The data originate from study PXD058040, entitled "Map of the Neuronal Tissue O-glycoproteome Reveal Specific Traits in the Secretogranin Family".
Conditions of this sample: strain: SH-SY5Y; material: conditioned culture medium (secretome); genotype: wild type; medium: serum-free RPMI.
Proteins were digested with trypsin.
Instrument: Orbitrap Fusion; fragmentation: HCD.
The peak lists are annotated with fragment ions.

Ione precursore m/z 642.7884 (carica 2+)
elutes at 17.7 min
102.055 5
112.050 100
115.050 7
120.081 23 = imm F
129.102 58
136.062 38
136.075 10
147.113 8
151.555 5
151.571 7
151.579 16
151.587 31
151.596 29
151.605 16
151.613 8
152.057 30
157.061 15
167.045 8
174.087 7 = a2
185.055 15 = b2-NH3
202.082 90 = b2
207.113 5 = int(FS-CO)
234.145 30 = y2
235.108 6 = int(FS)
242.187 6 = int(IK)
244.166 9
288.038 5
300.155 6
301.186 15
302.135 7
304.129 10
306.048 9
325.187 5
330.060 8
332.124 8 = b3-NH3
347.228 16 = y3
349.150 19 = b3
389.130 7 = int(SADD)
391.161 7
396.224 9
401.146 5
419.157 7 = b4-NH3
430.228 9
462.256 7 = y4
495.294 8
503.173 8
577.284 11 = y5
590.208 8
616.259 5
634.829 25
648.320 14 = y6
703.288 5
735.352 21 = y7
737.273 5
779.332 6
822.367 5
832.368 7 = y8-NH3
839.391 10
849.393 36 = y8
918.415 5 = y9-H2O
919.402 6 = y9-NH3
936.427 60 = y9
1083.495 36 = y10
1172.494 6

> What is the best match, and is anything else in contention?
SNFSNSADDIKS
Confidence: 99%
Next best: none

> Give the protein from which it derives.
Chromobox protein homolog 5 (CBX5, P45973), residues 92 to 103.